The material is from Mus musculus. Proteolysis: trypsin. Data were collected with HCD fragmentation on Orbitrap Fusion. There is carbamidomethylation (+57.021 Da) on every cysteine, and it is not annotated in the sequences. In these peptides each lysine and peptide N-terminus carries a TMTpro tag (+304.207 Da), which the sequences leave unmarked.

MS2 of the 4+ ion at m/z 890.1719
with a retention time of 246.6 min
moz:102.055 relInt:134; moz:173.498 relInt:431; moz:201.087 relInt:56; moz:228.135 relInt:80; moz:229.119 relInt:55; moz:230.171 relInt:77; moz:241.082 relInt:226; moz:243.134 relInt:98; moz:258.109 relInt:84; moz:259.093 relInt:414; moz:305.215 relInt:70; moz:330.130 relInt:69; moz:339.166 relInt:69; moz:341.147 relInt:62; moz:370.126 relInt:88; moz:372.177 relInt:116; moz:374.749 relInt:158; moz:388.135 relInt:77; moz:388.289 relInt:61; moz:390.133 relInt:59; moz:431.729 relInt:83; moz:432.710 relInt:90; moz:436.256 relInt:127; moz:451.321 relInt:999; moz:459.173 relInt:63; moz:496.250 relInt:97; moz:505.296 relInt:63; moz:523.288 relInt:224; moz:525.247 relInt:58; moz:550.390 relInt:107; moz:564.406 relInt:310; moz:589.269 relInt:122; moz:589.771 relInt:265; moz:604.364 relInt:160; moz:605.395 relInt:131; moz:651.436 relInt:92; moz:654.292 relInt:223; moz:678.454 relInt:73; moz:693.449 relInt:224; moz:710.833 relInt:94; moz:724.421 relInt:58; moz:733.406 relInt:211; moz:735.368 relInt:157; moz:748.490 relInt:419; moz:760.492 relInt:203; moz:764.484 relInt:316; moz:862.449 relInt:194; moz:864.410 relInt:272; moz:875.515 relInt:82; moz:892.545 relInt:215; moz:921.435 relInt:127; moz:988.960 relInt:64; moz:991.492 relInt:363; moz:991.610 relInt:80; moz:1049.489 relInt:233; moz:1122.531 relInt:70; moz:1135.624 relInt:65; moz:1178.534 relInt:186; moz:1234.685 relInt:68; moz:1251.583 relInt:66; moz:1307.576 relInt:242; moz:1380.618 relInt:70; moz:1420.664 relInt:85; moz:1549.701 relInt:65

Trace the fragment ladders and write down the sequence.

Taking the precursor at m/z 890.1719 with its charge of 4+, we get a neutral mass of 3556.658 Da.

y-ion series, C-terminus onward, starting at 19.018 (water plus a proton):
y1 451.321: +432.303 = K(+304.21)
y2 550.390: +99.069 = V
y3 651.436: +101.046 = T
y4 748.490: +97.054 = P
y 1135.624: +387.134 = unidentified residues
y 1234.685: +99.061 = V
From the final y ion to the full peptide (MH+): 2322.98 = unidentified residues

b series, N-terminal end first, starting from the mass of a proton (1.007):
b2 505.296: +504.289 = a gap (could be A + E, after taking off the terminal +304.21, in either order)
b3 604.364: +99.068 = V
b4 733.406: +129.042 = E
b5 862.449: +129.043 = E
b6 991.492: +129.043 = E
b7 1122.531: +131.039 = M
b8 1251.583: +129.052 = E
b9 1380.618: +129.035 = E

Given the precursor mass, the b ion at 1380.618 and the y ion at 1234.685 break bonds that are 943.37 apart: unidentified residues

From these steps alone: [504.289]VEEEMEE[943.37]V[387.134]PTVK.

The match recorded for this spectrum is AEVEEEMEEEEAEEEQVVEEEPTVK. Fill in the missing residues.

[TMTpro]-AE accounts for the 504.289 gap (calc. 504.287).
EEAEEEQV accounts for the 943.37 gap (calc. 943.377).
EEE accounts for the 387.134 gap (calc. 387.128).
The whole peptide comes to 3556.664 Da, against 3556.658 measured.

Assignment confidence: high
Peak identities: y1+ +K = 451.321; y2+ +V = 550.390; y3+ +T = 651.436; y4+ +P = 748.490; y4++ = 374.749; y7+ +EEE = 1135.624; y8+ +V = 1234.685; b2+ +AE = 505.296; b3+ +V = 604.364; b4+ +E = 733.406; b5+ +E = 862.449; b6+ +E = 991.492; b7+ +M = 1122.531; b8+ +E = 1251.583; b9+ +E = 1380.618; internal EEA = 330.130; internal EEE-H2O = 370.126; internal EEE = 388.135; internal EEM = 390.133; internal EEEA = 459.173; immonium E = 102.055; tag ion = 305.215
Apparently also in the isolation window: MSPDEGQEELEEVQAELK, 3+, precursor 890.45. Ions: b2+ = 523.288; y2+ = 564.406; y3+ = 693.449; b4+ = 735.368; y4+ = 764.484; b5+ = 864.410; y5+ = 892.545; b6+ = 921.435; y6+ = 991.610; b7+ = 1049.489; b8+ = 1178.534; b9+ = 1307.576; b10+ = 1420.664; b11+ = 1549.701